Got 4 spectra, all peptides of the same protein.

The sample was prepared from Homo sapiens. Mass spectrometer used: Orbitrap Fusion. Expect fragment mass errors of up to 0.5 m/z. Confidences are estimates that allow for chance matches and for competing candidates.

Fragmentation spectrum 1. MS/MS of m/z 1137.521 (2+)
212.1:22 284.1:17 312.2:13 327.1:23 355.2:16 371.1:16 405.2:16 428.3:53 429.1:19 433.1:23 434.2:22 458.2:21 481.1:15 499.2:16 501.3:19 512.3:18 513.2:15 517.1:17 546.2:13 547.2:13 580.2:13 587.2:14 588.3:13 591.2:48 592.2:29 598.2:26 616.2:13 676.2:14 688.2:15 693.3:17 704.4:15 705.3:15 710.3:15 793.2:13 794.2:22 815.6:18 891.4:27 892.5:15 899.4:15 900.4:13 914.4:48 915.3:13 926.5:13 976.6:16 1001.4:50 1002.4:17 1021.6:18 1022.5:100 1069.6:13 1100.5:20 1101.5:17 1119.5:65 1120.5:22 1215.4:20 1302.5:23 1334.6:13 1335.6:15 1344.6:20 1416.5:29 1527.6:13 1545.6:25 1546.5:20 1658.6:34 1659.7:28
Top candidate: AAGDTTVIENSDVSPETESSEK[Label:13C(6)15N(2)] [confident]
Peaks accounted for:
284.1  y2+
371.1  y3+
458.2  y4+
499.2  b6-H2O+
517.1  b6+
587.2  y5+
598.2  b7-H2O+
616.2  b7+
688.2  y6+
914.4  y8+
915.3  y8+ isotope
1001.4  y9+
1002.4  y9+ isotope
1100.5  y10+
1101.5  y10+ isotope
1215.4  y11+
1302.5  y12+
1416.5  y13+
1527.6  y14-H2O+
1545.6  y14+
1546.5  y14+ isotope
1658.6  y15+
1659.7  y15+ isotope

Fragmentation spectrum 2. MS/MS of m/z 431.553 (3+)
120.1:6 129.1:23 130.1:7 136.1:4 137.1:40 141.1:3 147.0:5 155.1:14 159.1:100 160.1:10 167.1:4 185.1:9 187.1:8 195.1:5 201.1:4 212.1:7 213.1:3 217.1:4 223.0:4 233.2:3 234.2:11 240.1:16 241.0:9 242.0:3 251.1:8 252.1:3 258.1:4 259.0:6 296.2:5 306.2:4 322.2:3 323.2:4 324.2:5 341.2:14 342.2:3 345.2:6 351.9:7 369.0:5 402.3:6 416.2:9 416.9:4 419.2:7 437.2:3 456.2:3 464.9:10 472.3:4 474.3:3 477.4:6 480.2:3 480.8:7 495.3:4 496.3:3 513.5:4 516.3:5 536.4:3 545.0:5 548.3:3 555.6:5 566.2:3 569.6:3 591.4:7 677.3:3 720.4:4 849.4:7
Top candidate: SVEQEENK[Label:13C(6)15N(2)]WK[Label:13C(6)15N(2)] [confident]
Peaks accounted for:
137.1  y1-H2O+
155.1  y1+
159.1  Imm-W
187.1  b2+
323.2  y2-H2O+
324.2  y2-NH3+
341.2  y2+
416.2  a4+ or y6-H2O++
477.4  y3+
591.4  y4+
720.4  y5+
849.4  y6+

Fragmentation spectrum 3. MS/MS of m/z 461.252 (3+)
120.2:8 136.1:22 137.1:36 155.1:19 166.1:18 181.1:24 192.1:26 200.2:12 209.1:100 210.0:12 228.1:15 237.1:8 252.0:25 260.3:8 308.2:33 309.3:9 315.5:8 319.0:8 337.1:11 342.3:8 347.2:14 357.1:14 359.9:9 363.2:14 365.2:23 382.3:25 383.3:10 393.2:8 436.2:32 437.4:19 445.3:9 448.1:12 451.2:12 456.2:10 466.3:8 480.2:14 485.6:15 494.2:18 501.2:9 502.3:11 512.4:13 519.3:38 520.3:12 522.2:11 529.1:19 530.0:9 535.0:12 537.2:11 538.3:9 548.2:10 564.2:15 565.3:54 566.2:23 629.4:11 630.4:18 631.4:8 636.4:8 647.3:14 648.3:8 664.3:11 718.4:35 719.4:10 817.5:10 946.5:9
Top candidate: AHVQEVAQHNLK[Label:13C(6)15N(2)] [confident]
Peaks accounted for:
137.1  y1-H2O+
155.1  y1+
181.1  a2+
209.1  b2+
260.3  y4++
308.2  b3+
359.9  y6++
365.2  y3-NH3+
382.3  y3+
436.2  b4+
502.3  y4-NH3+
519.3  y4+
520.3  y4+ isotope
537.2  a5+
548.2  b5-NH3+
565.3  b5+
566.2  b5+ isotope
629.4  y5-H2O+
630.4  y5-NH3+
631.4  y5-NH3+ isotope
647.3  y5+
648.3  y5+ isotope
664.3  b6+
718.4  y6+
719.4  y6+ isotope
817.5  y7+
946.5  y8+

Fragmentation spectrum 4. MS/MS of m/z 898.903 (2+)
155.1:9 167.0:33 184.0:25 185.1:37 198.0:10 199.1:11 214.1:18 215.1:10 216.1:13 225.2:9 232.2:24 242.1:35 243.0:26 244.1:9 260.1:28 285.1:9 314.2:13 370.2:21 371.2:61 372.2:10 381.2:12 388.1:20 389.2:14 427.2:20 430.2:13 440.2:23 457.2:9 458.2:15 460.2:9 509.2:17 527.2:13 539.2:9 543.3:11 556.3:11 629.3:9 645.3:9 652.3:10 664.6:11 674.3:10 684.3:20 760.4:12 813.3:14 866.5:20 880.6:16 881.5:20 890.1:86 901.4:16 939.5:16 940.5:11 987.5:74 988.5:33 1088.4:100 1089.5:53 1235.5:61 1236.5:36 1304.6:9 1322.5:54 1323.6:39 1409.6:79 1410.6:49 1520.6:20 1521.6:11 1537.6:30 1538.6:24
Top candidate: QMQSSFTSSEQELER[Label:13C(6)15N(4)] [confident]
Peaks accounted for:
167.0  y1-H2O+
185.1  y1+
232.2  a2+
242.1  b2-H2O+
260.1  b2+
314.2  y2+
370.2  b3-H2O+
388.1  b3+
427.2  y3+
457.2  b4-H2O+
458.2  b4-NH3+
539.2  y4-NH3+
556.3  y4+
684.3  y5+
760.4  y13-H2O++
813.3  y6+
890.1  parent-H2O++
987.5  y8+
988.5  y8+ isotope
1088.4  y9+
1089.5  y9+ isotope
1235.5  y10+
1236.5  y10+ isotope
1304.6  y11-H2O+
1322.5  y11+
1323.6  y11+ isotope
1409.6  y12+
1410.6  y12+ isotope
1520.6  y13-NH3+
1521.6  y13-NH3+ isotope
1537.6  y13+
1538.6  y13+ isotope

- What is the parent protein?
  Kinectin (KTN1, Q86UP2).

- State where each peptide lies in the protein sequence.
  AHVQEVAQHNLK (909-920), SVEQEENKWK (1156-1165), QMQSSFTSSEQELER (1177-1191), AAGDTTVIENSDVSPETESSEK (1300-1321).

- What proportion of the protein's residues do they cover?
  Out of 1357 residues, 59; that is 4%.